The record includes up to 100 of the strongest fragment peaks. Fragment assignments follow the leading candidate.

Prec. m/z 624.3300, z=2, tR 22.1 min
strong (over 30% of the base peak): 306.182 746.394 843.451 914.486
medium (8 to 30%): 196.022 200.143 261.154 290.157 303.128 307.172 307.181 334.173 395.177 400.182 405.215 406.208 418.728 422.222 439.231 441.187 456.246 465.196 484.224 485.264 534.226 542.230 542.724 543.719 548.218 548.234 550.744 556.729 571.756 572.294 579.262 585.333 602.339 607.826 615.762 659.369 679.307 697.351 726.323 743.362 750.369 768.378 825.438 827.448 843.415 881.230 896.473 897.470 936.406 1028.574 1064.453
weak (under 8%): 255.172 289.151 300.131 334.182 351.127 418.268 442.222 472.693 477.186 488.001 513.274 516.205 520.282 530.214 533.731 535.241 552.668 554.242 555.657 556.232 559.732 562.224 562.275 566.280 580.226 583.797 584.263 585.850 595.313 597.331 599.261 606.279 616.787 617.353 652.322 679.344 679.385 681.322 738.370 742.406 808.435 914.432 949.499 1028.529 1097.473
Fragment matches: y4 = 418.27 | y6 +PS = 602.34 | y7 +G = 659.37 | y8 +S = 746.39 | y9 +P = 843.45 | y9^2 = 422.22 | y10 +A = 914.49 | b2 +[+57.0215]-YL = 334.17 | b3 +A = 405.22 | b7 = 743.36 | y6-17 = 585.33 | y9-18 = 825.44 | y10-18 = 896.47 | y10-17 = 897.47 | a2 = 306.18
First choice: [+57.0215]-YLAPSGPSGTLK
Estimated confidence: 70%

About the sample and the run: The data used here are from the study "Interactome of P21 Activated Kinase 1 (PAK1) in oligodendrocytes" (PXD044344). Species of origin: Rattus norvegicus. The sample: material: primary oligodendrocyte culture cells; treatment: anti-PAK1 immunoprecipitation; time: 4 days in vitro; extract: PAK1 immunoprecipitate, in-gel trypsin digest. Peptides were generated by digestion with trypsin. The instrument was timsTOF Pro.